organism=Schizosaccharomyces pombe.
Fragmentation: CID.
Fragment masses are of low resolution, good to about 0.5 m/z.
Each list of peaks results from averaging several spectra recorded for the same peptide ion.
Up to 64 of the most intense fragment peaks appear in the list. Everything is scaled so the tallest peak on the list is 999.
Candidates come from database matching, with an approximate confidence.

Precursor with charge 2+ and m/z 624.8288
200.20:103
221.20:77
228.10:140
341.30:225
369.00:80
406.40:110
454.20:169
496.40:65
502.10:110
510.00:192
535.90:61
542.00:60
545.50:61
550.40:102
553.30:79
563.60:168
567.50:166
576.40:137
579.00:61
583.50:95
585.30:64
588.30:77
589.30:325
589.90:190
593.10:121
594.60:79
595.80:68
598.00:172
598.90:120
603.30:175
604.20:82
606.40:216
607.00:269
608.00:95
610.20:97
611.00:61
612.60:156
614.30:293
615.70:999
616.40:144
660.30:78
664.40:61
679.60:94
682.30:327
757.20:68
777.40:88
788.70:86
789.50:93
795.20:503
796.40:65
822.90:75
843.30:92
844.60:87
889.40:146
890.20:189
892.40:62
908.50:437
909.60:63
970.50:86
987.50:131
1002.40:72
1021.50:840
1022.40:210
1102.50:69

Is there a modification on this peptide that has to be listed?
Yes, it carries oxidation on M7.

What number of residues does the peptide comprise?
The peptide is 11 residues long.

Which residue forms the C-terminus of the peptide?
K, that is, lysine.

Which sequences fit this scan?
1. NILILEM[Oxidation]GSDK, 0.99

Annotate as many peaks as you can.
200.20 = a2+, 228.10 = b2+, 341.30 = b3+, 406.40 = y4+, 454.20 = b4+, 550.40 = b5-NH3+, 553.30 = y5+, 567.50 = b5+, 615.70 = prec-H2O++, 664.40 = y6-H2O+, 682.30 = y6+, 777.40 = y7-H2O+, 795.20 = y7+, 843.30 = b7+, 908.50 = y8+, 909.60 = y8+ iso1, 970.50 = b9-NH3+, 987.50 = b9+, 1021.50 = y9+, 1022.40 = y9+ iso1, 1102.50 = b10+

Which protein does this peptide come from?
RNA polymerase II assembly factor rtp1 (rtp1, O42977), residues 680 to 690.

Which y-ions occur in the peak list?
y4, y5, y6, y7, y8 and y9.

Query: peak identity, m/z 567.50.
m/z 567.50 corresponds to b5+, i.e. the first 5 residues (NILIL), charge 1+.

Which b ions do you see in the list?
b2, b3, b4, b5, b7, b9 and b10.